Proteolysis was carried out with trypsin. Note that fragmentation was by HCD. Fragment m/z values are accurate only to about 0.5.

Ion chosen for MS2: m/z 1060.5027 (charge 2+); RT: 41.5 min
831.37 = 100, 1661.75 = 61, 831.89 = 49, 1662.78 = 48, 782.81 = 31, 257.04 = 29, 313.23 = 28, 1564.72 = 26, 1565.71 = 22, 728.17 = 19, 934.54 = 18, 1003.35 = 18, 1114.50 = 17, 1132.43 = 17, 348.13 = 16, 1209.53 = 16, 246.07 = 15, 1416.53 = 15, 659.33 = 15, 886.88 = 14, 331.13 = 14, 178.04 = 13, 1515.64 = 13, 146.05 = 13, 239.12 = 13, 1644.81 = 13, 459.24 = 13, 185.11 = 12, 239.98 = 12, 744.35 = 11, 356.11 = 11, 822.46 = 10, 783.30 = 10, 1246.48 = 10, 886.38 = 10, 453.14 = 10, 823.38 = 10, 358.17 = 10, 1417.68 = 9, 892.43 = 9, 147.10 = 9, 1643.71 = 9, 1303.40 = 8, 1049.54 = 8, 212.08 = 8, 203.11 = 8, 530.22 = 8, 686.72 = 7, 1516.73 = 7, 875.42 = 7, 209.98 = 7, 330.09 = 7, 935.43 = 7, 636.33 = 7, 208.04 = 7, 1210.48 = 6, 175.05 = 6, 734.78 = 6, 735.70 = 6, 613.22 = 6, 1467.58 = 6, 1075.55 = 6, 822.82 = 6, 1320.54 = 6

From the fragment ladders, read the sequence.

Precursor neutral mass is 2118.991 Da (m/z 1060.5027, charge state 2+).

Starting from water plus a proton (19.018), the y series reads from the C-terminus:
y1 147.10: +128.08 = K/Q
y2 246.07: +98.97 = V
y(n) 530.22: +284.15 = possibly F + H, or H + M(+15.99), or K/Q + R (order not shown)
y(n) 659.33: +129.11 = E
y(n) 934.54: +275.21 = possibly C(+57.02) + D, or F + K/Q, or K/Q + M(+15.99) (order not shown)
y(n) 1049.54: +115.00 = D
y(n) 1209.53: +159.99 = C(+57.02)
y(n) 1467.58: +258.05 = a mass that would fit E + E
y(n) 1564.72: +97.14 = P
y(n) 1661.75: +97.03 = P
Delta (MH+ - last y): 458.25 = a gap of unknown composition

b series read N-terminus first; origin at a proton (1.007):
b2 203.11: +202.10 = possibly A + M, or D + S, or T + T (order not shown)
b3 331.13: +128.02 = K/Q
b4 459.24: +128.11 = K/Q

These steps get as far as [202.10](K/Q)(K/Q)PP[258.05]C(cam)D[275.21]E[284.15]V(K/Q), leaving the gaps open.

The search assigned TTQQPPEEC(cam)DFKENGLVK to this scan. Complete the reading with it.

- TT: calculated 202.095, observed 202.10
- EE: calculated 258.085, observed 258.05
- FK: calculated 275.163, observed 275.21
- NGL: calculated 284.148, observed 284.15
Calculated mass 2118.989 Da; observed 2118.991 Da.

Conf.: high, 99%
Ions assigned: y_14²⁺ = 831.37 | y_14 = 1661.75 | y_14 iso1 = 1662.78 | y_13²⁺ = 782.81 | b_3-H2O = 313.23 | y_13 = 1564.72 | y_13 iso1 = 1565.71 | y_8 = 934.54 | y_10 = 1209.53 | y_2 = 246.07 | y_6 = 659.33 | b_3 = 331.13 | y_14-NH3 = 1644.81 | b_4 = 459.24 | b_2-H2O = 185.11 | y_14-H2O²⁺ = 822.46 | y_15-H2O²⁺ = 886.38 | y_1 = 147.10 | y_14-H2O = 1643.71 | y_9 = 1049.54 | b_2 = 203.11 | y_5 = 530.22 | y_8 iso1 = 935.43 | b_6-NH3 = 636.33 | y_10 iso1 = 1210.48 | a_2 = 175.05 | y_12²⁺ = 734.78 | y_12 = 1467.58 | y_11-H2O = 1320.54